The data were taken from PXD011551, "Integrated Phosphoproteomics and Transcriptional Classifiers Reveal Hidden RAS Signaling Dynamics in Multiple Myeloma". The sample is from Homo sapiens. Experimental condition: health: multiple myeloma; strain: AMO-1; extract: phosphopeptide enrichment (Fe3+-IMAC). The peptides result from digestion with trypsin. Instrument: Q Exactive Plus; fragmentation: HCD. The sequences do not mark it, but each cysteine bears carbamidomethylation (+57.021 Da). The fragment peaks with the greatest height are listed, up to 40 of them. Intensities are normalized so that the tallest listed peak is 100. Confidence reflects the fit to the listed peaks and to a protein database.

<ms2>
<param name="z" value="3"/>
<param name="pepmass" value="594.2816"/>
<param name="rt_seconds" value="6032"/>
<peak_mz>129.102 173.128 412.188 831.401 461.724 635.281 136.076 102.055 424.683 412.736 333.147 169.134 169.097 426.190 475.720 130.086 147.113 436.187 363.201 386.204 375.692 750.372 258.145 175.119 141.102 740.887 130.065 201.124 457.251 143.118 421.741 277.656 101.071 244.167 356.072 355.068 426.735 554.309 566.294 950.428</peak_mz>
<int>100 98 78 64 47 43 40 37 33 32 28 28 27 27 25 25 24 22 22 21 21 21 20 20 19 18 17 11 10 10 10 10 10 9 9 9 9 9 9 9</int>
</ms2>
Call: RRT(ph)NGWVPVGAACEK (90%)
Precursor error: -0.6 ppm
Intensity explained: 40%
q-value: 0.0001
Protein: Bromo adjacent homology domain-containing 1 protein (BAHD1, Q8TBE0)
Residues: 586-600
Protein's organism: Homo sapiens
Peak labels: 102.06: Imm-E | 129.10: y1-H2O | 130.09: y1-NH3 | 147.11: y1 | 258.15: y2-H2O | 333.15: b5++ | 426.19: b6++ | 426.74: b7-H3PO4++ | 436.19: y3 | 475.72: b7++ | 635.28: y6 | 831.40: y8 | 950.43: b7